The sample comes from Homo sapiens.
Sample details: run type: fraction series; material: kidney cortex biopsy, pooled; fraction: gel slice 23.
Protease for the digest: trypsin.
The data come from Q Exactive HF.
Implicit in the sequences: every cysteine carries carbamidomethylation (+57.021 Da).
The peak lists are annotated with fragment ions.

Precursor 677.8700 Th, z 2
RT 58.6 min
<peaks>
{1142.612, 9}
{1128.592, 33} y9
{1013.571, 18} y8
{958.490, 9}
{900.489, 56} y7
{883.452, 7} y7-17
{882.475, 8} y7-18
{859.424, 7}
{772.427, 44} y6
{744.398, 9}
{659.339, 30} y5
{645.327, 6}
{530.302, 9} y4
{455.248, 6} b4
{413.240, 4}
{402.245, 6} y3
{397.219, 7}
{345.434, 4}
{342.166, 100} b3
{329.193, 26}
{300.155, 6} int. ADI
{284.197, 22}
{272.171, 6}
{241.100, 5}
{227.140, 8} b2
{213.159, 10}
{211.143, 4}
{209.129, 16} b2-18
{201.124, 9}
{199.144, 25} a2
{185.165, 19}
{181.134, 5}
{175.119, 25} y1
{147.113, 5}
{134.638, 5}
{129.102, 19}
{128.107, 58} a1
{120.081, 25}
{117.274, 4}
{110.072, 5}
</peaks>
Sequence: (ac)-LADIQIEQLNR [probable]
Mods: acetylation on the N-terminus
Molecular formula: C58H99N17O20
Mass error: +0.2 ppm
Share of listed intensity explained: 67%
Backbone bonds with an ion: 8 of 10
From protein: Prefoldin subunit 1 (PFDN1, O60925)
Location: 29-39
Protein's organism: Homo sapiens